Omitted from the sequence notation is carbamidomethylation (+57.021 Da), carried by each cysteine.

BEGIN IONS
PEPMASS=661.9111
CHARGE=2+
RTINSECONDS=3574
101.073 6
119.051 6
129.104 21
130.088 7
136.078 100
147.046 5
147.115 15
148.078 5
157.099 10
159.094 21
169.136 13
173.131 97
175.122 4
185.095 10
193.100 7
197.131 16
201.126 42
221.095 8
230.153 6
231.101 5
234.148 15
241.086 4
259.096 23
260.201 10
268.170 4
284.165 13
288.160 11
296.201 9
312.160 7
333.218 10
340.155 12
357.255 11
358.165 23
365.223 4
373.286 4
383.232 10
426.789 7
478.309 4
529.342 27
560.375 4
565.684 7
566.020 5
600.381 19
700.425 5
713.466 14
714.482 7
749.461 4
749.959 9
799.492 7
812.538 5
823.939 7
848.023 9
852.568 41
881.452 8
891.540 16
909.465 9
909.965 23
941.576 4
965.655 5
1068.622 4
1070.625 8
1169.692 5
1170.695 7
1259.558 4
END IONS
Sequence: EEVIPALTLPLK - 99%
Calculated monoisotopic mass: 1321.7857 Da; Precursor mass error: +16.6 ppm; Matched intensity: 22%; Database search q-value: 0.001; Protein: ATP-dependent helicase/deoxyribonuclease subunit B (addB, A0A2X0QQK9); Position in protein: 916-927; Organism: Brochothrix thermosphacta; Observed mass: 1321.808 Da
Peak identities: 147.115 is y_1, 260.201 is y_2, 357.255 is y_3, 852.568 is y_8, 426.789 is y_8++, 965.655 is y_9, 259.096 is b_2, 358.165 is b_3, 129.104 is y_1-H2O, 130.088 is y_1-NH3, 241.086 is b_2-H2O, 340.155 is b_3-H2O, 231.101 is a_2

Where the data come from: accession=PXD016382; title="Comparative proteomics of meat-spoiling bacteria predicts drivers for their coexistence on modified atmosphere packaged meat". Proteins were digested with trypsin. Spectra were recorded on Q Exactive HF-X using HCD fragmentation.